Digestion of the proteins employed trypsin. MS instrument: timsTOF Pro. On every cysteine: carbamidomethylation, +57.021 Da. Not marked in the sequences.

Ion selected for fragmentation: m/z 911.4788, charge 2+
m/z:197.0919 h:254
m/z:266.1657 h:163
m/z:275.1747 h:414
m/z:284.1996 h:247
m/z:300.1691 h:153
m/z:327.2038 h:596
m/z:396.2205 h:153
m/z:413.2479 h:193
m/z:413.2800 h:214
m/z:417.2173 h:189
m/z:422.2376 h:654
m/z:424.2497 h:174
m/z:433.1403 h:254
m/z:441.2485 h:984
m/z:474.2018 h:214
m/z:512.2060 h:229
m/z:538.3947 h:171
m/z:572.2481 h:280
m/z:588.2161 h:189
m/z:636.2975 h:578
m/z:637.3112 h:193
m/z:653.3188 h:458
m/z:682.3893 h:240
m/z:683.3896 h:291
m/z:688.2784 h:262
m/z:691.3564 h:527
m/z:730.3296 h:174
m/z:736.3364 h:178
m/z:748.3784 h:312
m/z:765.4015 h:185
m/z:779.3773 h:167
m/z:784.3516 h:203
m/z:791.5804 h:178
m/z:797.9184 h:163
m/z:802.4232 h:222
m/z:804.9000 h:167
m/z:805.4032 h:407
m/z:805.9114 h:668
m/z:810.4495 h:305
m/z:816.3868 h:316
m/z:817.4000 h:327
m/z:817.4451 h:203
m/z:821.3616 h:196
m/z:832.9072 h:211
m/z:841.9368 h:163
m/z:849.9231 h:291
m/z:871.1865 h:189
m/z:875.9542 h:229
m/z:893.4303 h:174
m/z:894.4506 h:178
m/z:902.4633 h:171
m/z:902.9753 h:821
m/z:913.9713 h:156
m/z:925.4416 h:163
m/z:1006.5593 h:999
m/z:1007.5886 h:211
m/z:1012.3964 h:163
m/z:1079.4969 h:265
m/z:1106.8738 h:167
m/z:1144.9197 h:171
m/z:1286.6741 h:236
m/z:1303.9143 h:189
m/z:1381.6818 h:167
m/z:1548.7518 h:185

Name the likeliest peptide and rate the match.
- IVNNPDYPVQFLFAGK, 99%

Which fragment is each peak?
y3 at 275.1747, b3 at 327.2038, a4 at 413.2479, y4 at 422.2376, b4 at 441.2485, b6-NH3 at 636.2975, b6 at 653.3188, y6 at 682.3893, y12^2 at 691.3564, y13^2 at 748.3784, y14^2 at 805.4032, y14^2+i at 805.9114, y7 at 810.4495, b7 at 816.3868, p-H2O^2 at 902.4633, p-NH3^2 at 902.9753, y9 at 1006.5593

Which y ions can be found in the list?
y3, y4, y6, y7, y9, y12, y13 and y14.